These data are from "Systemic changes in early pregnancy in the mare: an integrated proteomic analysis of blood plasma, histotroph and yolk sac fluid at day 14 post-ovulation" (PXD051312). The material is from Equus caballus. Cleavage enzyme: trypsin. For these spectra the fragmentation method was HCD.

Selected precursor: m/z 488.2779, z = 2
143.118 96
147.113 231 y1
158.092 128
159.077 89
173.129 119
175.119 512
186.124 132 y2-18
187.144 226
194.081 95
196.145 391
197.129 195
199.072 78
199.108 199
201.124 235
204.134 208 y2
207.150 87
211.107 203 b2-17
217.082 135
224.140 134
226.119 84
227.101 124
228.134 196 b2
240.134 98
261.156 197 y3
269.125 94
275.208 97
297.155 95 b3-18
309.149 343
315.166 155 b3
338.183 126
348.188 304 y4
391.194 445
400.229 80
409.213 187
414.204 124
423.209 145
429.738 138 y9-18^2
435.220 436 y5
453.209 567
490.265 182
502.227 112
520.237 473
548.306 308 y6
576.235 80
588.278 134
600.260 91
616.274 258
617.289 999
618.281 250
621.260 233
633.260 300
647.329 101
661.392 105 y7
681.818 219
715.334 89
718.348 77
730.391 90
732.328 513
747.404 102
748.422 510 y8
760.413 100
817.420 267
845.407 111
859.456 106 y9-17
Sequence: VQSILSSGGK
P(correct): 0.99
Calculated monoisotopic mass: 974.5397 Da; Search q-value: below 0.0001; Protein: GM2 activator protein (GM2A, Q3S4D6); Protein positions: 170-179; Organism: Equus caballus; Order not fixed by the main ion series: V1-Q2